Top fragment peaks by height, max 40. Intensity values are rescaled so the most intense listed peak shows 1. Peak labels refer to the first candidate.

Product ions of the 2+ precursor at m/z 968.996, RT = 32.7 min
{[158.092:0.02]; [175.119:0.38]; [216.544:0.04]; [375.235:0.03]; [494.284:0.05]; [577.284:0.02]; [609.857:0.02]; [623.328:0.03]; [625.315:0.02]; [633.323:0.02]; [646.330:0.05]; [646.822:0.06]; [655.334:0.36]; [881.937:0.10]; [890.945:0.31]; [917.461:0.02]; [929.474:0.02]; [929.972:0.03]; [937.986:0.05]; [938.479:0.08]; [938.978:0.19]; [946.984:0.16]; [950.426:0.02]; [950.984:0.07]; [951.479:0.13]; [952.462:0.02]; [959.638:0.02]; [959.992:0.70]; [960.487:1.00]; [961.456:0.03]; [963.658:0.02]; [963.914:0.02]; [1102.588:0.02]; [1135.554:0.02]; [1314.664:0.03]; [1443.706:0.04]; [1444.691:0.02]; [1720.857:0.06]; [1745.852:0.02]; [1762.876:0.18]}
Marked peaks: y1 = 175.119, y3 = 494.284, y4 = 623.328, y11++ = 655.334, b14 = 1314.664, b15 = 1443.706, b17 = 1762.876, b17++ = 881.937, y1-NH3 = 158.092, y11-H2O++ = 646.330, y11-NH3++ = 646.822, b17-NH3 = 1745.852, p-H2O++ = 959.992, p-NH3++ = 960.487
Peptide: LGATVADSGVGRTEEYRR - about even

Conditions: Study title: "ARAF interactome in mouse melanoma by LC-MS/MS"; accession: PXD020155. This one is from Mus musculus. Sample details: strain: NRAS-mutated mouse melanoma cells; material: cultured melanoma cells; medium: HAM F-12 with 10% fetal bovine serum; extract: anti-ARAF immunoprecipitation, on-bead tryptic digest. Proteins were cut into peptides with trypsin. Instrument: Q Exactive HF-X; fragmentation: HCD.